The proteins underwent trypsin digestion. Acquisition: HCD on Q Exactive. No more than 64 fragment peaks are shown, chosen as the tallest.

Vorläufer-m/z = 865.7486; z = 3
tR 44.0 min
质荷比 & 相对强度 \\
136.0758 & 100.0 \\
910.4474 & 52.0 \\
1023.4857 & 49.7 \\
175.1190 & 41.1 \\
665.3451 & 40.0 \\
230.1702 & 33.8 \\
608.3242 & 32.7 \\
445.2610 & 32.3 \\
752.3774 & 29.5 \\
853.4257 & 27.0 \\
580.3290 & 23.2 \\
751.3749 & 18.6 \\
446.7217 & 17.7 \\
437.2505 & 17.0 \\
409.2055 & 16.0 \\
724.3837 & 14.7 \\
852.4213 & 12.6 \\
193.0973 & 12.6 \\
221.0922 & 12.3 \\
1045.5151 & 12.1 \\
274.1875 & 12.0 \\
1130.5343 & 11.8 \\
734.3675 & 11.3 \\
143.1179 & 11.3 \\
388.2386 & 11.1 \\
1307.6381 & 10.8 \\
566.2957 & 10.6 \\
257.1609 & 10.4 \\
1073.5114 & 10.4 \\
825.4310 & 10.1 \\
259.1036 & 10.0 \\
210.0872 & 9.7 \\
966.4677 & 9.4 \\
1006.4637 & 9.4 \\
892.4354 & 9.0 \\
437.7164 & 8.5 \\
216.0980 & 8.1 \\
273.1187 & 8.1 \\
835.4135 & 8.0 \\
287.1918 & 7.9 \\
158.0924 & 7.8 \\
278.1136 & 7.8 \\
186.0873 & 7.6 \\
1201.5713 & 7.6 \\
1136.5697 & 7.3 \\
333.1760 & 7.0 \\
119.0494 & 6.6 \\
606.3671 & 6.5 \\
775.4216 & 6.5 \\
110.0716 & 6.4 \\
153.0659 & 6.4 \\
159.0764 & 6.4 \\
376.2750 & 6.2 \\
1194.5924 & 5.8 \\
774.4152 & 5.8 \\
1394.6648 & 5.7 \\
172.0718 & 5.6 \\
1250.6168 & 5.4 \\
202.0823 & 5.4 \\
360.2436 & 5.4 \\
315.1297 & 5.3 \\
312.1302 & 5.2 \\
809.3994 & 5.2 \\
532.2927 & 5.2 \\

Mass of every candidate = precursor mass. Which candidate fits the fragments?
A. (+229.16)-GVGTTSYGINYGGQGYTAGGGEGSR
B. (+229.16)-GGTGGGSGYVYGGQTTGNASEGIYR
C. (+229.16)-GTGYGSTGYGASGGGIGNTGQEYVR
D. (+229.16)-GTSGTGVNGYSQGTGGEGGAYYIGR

C

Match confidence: secure
Marked peaks:
imm(Y)	136.08
y1-NH3	158.09
int. TG	159.08
int. GN	172.07
y1	175.12
int. GQ	186.09
int. GY-CO	193.10
int. SGG	202.08
int. NT	216.10
int. GY	221.09
whole tag	230.17
y2-NH3	257.16
int. SGGG	259.10
int. GNT	273.12
y2	274.19
int. GYG	278.11
b1	287.19
int. GQE	315.13
a2	360.24
b2	388.24
y3	437.25
b3	445.26
y4	566.30
a4	580.33
b4	608.32
b5	665.35
a6	724.38
b6-H2O	734.37
y6	751.37
b6	752.38
a7	825.43
b7-H2O	835.41
y7	852.42
b7	853.43
b8-H2O	892.44
b8	910.45
y8	966.47
y9-NH3	1006.46
y9	1023.49
a9	1045.52
b9	1073.51
b10	1130.53
y10	1136.57
b11	1201.57
y12	1250.62
y13	1307.64
y14	1394.66